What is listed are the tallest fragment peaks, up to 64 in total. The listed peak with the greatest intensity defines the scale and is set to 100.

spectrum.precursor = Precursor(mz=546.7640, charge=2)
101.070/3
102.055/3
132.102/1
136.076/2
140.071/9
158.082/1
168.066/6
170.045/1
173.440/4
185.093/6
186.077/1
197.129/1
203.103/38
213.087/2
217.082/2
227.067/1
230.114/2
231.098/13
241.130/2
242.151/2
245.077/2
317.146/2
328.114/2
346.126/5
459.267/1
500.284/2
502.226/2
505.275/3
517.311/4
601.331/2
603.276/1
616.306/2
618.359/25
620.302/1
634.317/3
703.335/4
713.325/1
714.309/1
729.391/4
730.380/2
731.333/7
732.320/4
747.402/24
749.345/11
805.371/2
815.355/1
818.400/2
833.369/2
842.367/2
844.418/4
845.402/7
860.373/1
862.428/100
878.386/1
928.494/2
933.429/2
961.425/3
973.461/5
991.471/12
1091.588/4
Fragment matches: 132.102 (y1 +I); 517.311 (y4 +RTQ); 618.359 (y5 +T); 747.402 (y6 +E); 862.428 (y7 +D); 991.471 (y8 +E); 231.098 (b2 +TE); 346.126 (b3 +D); 732.320 (b6 +ETR); 833.369 (b7 +T); 961.425 (b8 +Q); 242.151 (y2-H2O); 500.284 (y4-NH3); 601.331 (y5-NH3); 729.391 (y6-H2O); 730.380 (y6-NH3); 844.418 (y7-H2O); 845.402 (y7-NH3); 973.461 (y8-H2O); 213.087 (b2-H2O); 328.114 (b3-H2O); 714.309 (b6-H2O); 815.355 (b7-H2O); 203.103 (a2); 805.371 (a7); 933.429 (a8); 217.082 (internal ED-CO); 227.067 (internal ED-H2O); 230.114 (internal TQ); 245.077 (internal ED); 502.226 (internal DETR); 101.070 (immonium Q); 102.055 (immonium E)
Assignment: TEDETRTQI
Posterior probability: 99%
PTMs: none | Chemical formula: C43H73N13O20 | Precursor mass error: +3.6 ppm | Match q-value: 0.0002 | Protein: Interleukin-1 receptor accessory protein (IL1RAP, Q9NPH3) | Position in protein: 307-315 | Neutral mass: 1091.513 Da | Order taken from the database: none

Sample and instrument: Sample organism: Homo sapiens. No protease step here; the peptides were measured undigested. MS instrument: Orbitrap Fusion.